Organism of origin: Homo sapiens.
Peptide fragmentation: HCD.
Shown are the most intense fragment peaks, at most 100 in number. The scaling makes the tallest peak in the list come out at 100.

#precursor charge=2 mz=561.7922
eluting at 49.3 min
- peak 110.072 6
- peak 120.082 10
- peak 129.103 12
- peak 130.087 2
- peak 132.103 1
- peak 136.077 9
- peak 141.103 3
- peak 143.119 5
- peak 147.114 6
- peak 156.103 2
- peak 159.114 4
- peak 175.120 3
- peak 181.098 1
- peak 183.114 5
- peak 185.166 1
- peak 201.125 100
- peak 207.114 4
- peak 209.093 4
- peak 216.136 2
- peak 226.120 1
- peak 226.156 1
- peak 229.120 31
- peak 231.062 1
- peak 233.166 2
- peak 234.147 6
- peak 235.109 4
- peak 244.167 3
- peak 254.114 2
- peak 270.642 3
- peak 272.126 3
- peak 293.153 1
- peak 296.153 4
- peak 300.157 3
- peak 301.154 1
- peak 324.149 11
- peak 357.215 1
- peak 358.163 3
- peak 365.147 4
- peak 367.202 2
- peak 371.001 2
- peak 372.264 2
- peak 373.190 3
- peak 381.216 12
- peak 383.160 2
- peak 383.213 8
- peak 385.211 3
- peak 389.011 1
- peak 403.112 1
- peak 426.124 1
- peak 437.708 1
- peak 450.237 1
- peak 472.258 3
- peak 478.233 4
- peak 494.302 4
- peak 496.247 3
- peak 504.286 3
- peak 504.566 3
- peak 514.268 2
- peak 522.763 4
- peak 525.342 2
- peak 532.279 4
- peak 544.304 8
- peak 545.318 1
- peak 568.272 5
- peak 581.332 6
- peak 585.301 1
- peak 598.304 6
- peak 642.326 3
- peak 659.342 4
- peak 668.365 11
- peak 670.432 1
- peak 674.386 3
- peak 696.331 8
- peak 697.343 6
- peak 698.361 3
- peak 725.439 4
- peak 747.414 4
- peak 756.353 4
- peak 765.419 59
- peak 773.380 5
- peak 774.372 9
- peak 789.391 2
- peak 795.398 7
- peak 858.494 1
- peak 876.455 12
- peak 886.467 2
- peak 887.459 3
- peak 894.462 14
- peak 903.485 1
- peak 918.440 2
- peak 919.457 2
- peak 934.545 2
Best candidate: DIEPSSLFSK
Match probability: 0.99
Formula: C50H79N11O18 | Precursor mass error: +8.4 ppm | Explained intensity: 60% | Protein match: Tribbles homolog 2 (TRIB2, Q92519) | Organism: Homo sapiens
What each peak is: 201.13 a2+, 765.42 y7+, 229.12 b2+, 894.46 y8+, 876.46 y8-H2O+, 381.22 y3+, 129.10 y1-H2O+, 668.37 y6+, 120.08 immonium F, 383.21 y7++, 234.15 y2+, 581.33 y5+, 147.11 y1+, 207.11 int. FS-CO, 747.41 y7-H2O+, 235.11 int. FS, 532.28 int. PSSLF, 494.30 y4+, 358.16 b3+, 385.21 int. PSSL, 272.13 int. PSS, 130.09 y1-NH3+, 216.14 y2-H2O+, 254.11 int. PSS-H2O